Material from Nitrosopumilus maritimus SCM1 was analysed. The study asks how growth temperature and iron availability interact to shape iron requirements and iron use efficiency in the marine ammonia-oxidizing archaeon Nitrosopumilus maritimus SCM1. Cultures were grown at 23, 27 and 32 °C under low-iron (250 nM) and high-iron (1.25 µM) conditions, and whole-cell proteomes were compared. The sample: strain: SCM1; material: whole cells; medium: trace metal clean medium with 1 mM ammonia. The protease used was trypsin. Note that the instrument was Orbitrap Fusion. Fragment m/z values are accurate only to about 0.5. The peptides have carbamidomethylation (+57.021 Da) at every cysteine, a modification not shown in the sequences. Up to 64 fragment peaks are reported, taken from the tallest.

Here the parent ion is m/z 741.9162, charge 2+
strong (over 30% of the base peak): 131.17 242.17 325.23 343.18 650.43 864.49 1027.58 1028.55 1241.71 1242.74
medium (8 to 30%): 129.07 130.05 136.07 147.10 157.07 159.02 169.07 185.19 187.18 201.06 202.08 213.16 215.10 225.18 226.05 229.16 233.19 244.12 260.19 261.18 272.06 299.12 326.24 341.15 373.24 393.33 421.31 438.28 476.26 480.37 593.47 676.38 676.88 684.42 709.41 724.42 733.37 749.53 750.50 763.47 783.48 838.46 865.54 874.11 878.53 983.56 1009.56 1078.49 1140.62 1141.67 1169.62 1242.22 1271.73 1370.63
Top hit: LQTIYDVGLGYIK (confidence 0.99)
Modified residues: none
Chemical formula: C70H111N15O20
Calculated mass: 1481.8130 Da
Bond coverage: 10 of 12
Stretches of unproven order: L1-Q2, G10-Y11
Assignments:
129.07  y1-H2O+
136.07  imm. Y
147.10  y1+
225.18  b2-NH3+
242.17  b2+
260.19  y2+
325.23  b3-H2O+
343.18  b3+
438.28  b4-H2O+
480.37  y4+
593.47  y5+
650.43  y6+
749.53  y7+
750.50  y7+ iso1
864.49  y8+
865.54  y8+ iso1
1009.56  y9-H2O+
1027.58  y9+
1028.55  y9+ iso1
1140.62  y10+
1141.67  y10+ iso1
1241.71  y11+